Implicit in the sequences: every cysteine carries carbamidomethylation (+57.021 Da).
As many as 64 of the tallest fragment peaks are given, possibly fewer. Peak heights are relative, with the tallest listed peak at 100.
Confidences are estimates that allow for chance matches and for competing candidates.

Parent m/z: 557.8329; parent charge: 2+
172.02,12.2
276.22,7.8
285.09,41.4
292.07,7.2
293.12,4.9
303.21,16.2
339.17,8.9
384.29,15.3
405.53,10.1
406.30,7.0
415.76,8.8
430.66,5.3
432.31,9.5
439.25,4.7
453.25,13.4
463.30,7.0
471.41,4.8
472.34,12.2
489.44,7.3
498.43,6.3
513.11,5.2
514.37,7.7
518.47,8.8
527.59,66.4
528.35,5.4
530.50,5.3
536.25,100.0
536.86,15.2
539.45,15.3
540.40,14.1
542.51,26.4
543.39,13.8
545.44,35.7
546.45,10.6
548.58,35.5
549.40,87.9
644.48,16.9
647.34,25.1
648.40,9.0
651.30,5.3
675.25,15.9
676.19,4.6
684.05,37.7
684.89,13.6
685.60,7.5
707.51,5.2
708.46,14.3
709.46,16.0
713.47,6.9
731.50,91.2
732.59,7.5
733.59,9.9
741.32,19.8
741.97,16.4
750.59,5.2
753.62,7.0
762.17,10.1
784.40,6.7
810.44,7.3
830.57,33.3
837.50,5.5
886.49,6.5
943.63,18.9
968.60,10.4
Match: [Carbamyl]-QLVSVIERK
Assignment confidence: 0.90
Runners-up: nothing close
Theoretical neutral mass: 1113.6506 Da
Backbone bonds with an ion: 8 of 8
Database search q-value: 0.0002
From protein: Iron-sulfur cluster assembly protein SufD (sufD, O32165)
Precursor neutral mass: 1113.651 Da
Peak annotations: b1 172.02 | b2 285.09 | y2 303.21 | b3 384.29 | y7^2+ 415.76 | y3 432.31 | b4-18 453.25 | b4 471.41 | y8^2+ 472.34 | y4 545.44 | y4 isotope 546.45 | precursor-18^2+ 548.58 | y5 644.48 | y6-18 713.47 | y6 731.50 | y6 isotope 732.59 | y7 830.57 | y8 943.63 | b8 968.60

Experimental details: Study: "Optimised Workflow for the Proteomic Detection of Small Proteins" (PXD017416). The sample analysed here came from Bacillus subtilis subsp. subtilis str. 168. The sample: strain: 168 trp+; material: cells; extract: Lys-C digest; method: LTQ Orbitrap Elite, CID. Precursors were fragmented using CID. Low-resolution MS/MS; allow 0.5 m/z on fragment masses.